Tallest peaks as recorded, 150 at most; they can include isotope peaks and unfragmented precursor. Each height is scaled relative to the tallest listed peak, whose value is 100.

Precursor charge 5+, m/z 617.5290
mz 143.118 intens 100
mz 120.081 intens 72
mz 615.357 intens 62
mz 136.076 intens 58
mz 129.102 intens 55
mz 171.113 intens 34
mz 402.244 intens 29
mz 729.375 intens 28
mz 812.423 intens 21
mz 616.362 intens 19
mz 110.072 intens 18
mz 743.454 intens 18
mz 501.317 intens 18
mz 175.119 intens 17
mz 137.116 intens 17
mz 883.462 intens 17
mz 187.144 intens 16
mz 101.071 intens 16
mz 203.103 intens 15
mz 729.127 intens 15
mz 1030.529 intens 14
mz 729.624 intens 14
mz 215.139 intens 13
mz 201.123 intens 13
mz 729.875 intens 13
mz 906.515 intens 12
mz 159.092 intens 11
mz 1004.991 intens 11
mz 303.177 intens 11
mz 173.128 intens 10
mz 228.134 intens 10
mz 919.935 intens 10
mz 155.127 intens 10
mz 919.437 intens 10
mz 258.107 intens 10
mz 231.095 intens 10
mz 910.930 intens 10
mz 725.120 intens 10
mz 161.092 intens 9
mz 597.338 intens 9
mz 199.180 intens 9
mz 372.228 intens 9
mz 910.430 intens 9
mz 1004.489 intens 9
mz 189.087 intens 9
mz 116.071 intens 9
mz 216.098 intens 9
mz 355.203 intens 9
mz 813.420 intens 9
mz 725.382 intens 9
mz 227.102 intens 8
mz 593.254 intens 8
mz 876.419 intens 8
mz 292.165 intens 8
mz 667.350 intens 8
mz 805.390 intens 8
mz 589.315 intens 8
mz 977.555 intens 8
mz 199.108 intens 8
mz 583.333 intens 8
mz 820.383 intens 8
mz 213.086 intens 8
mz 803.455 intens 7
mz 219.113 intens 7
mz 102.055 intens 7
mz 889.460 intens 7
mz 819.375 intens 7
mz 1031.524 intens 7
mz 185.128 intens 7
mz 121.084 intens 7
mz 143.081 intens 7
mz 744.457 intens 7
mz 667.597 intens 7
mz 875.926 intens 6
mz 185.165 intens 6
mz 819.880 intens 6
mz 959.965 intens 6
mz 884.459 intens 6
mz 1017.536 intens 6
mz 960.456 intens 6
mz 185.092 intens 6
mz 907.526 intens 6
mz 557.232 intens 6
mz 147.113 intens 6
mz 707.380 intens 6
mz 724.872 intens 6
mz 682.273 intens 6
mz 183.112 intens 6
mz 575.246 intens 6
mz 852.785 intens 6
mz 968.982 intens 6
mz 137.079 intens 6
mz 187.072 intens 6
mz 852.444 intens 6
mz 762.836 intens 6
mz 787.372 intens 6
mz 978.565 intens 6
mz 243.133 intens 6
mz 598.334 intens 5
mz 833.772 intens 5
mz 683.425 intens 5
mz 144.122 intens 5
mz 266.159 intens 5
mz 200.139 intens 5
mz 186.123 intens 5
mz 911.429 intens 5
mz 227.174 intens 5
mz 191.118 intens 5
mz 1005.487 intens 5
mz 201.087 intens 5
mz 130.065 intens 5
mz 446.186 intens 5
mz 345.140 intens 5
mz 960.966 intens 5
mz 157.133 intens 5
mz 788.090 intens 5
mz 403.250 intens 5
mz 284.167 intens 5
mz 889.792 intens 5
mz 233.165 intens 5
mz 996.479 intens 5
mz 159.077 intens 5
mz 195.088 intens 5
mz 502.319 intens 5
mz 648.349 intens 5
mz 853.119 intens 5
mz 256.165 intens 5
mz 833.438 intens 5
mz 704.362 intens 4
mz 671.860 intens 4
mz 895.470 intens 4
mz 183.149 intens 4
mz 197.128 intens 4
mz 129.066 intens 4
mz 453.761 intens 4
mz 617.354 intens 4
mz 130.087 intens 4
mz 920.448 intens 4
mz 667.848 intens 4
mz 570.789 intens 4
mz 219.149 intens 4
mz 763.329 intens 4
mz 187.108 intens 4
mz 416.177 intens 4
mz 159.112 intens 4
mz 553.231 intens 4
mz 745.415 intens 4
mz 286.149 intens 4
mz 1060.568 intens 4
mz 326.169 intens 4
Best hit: AVTEQGHELSNEERNLLSVAYKNVVGAR [90%]
Modified residues: none | Molecular formula: C131H215N41O45 | Calculated monoisotopic mass: 3082.5796 Da | Precursor error: +9.4 ppm | Neutral mass: 3082.609 Da | Residues the ladder does not order: A1-V2, T3-Q5, H7-S18, G26-A27
Matched peaks: 175.119 (y1 +R) | 303.177 (y3 +GA) | 402.244 (y4 +V) | 501.317 (y5 +V) | 615.357 (y6 +N) | 743.454 (y7 +K) | 372.228 (y7^2+) | 906.515 (y8 +Y) | 453.761 (y8^2+) | 977.555 (y9 +A) | 833.438 (y22^3+) | 852.444 (y23^3+ +G) | 171.113 (b2 +AV) | 1004.489 (b18^2+) | 286.149 (y3-NH3) | 143.118 (a2) | 228.134 (VGA internal) | 256.165 (VVG internal) | 416.177 (TEQG internal) | 101.071 (Imm-Q) | 102.055 (Imm-E) | 110.072 (Imm-H) | 136.076 (Imm-Y) | 137.079 (Imm-Y isotope) | 144.122 (a2 isotope) | 403.250 (y4 isotope) | 502.319 (y5 isotope) | 616.362 (y6 isotope) | 744.457 (y7 isotope) | 833.772 (y22^3+ isotope) | 852.785 (y23^3+ isotope) | 853.119 (y23^3+ 2nd isotope) | 907.526 (y8 isotope) | 978.565 (y9 isotope) | 1004.991 (b18^2+ isotope) | 1005.487 (b18^2+ 2nd isotope)

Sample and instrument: Sample: Homo sapiens. Conditions of this sample: material: breast tumour tissue (FFPE) spiked with super-SILAC mix. Proteins were cut into peptides with trypsin. Ion dissociation was performed by HCD.